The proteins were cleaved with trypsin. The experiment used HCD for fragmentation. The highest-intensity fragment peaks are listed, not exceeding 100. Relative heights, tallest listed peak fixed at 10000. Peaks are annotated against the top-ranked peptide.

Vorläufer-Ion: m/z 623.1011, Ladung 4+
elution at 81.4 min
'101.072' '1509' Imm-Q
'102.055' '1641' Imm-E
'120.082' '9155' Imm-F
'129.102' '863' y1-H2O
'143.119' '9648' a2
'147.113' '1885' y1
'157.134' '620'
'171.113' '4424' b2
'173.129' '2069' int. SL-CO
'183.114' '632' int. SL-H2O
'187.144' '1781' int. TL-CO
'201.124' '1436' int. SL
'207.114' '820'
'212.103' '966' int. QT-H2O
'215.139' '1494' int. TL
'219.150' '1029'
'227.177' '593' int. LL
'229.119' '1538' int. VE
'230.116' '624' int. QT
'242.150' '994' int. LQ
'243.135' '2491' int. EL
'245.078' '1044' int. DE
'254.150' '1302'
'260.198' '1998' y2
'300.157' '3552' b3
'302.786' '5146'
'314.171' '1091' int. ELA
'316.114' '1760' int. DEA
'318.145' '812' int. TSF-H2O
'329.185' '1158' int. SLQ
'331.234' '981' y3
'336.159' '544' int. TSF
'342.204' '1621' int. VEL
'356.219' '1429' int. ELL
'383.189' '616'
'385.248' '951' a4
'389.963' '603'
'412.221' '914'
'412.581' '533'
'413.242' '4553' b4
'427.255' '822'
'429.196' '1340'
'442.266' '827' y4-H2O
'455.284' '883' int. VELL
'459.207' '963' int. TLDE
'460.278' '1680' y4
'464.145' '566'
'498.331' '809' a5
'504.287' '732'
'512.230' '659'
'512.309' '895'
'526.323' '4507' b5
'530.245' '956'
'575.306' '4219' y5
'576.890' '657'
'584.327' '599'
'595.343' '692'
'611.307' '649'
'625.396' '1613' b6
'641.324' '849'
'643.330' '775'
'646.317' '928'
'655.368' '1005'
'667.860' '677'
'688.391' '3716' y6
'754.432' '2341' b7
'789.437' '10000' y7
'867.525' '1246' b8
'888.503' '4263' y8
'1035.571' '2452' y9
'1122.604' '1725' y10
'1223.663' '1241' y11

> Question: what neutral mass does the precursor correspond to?
The neutral mass is 2488.375 Da, from (m/z − 1.00728) × 4.

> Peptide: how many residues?
23 residues long.

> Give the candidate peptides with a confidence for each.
{"AVELLVELASLQTSFVTLDEAIK": "very high"}

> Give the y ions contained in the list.
y1, y2, y3, y4, y5, y6, y7, y8, y9, y10 and y11.

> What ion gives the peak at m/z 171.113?
The ion observed at m/z 171.113 is b2. It represents the first 2 residues (AV), charge 1+.